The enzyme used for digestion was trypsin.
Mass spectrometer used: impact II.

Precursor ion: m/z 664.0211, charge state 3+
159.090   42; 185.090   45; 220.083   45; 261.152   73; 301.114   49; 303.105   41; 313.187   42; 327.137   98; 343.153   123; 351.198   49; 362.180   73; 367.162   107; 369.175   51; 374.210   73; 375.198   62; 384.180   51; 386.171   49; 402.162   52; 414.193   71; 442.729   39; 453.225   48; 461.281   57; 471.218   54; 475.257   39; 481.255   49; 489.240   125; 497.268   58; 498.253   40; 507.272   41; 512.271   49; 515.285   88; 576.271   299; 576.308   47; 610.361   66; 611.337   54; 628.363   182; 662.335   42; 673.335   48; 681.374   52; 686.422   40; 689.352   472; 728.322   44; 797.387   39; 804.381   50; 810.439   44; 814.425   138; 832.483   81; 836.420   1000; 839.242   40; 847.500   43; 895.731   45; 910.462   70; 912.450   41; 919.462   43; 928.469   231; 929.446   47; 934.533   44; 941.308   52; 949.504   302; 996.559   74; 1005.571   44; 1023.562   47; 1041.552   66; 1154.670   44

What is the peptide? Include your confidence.
QATTIIADNIIFLSDQAR (prob. 0.99)

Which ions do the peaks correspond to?
int ADN = 301.114, y3 = 374.210, int SDQA = 402.162, y8++ = 475.257, y4 = 489.240, b5-H2O = 497.268, b5-NH3 = 498.253, b5 = 515.285, y5 = 576.271, b6-NH3 = 611.337, b6 = 628.363, y12-NH3++ = 673.335, y6 = 689.352, b8 = 814.425, y7 = 836.420, b9-H2O = 910.462, b9 = 928.469, y8 = 949.504, b10 = 1041.552

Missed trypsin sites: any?
It has none.